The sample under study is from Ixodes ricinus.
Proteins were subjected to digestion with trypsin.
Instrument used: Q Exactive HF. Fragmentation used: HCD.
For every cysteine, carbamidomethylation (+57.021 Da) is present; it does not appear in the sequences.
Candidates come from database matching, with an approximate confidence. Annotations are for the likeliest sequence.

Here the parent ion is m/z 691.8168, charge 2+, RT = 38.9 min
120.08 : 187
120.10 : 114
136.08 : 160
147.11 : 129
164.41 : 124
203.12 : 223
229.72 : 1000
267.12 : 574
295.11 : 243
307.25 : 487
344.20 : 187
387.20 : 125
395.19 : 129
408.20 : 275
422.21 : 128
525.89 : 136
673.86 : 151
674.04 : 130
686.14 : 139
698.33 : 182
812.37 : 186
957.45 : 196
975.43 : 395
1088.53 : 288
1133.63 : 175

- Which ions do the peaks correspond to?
  120.08 → F immonium
136.08 → Y immonium
147.11 → y1
267.12 → a2
295.11 → b2
408.20 → b3
698.33 → y6
812.37 → y7
975.43 → y8
1088.53 → y9

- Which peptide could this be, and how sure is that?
  M[Oxidation]FLYNASTYEK
Confidence: 0.99

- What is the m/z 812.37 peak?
  The peak at m/z 812.37 is y7: the last 7 residues (NASTYEK), charge 1+.

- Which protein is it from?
  Putative wd40 repeat stress protein/actin (A0A131Y3J7), residues 213 to 223; number of other genes with the same peptide: 1.

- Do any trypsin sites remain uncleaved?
  There are none.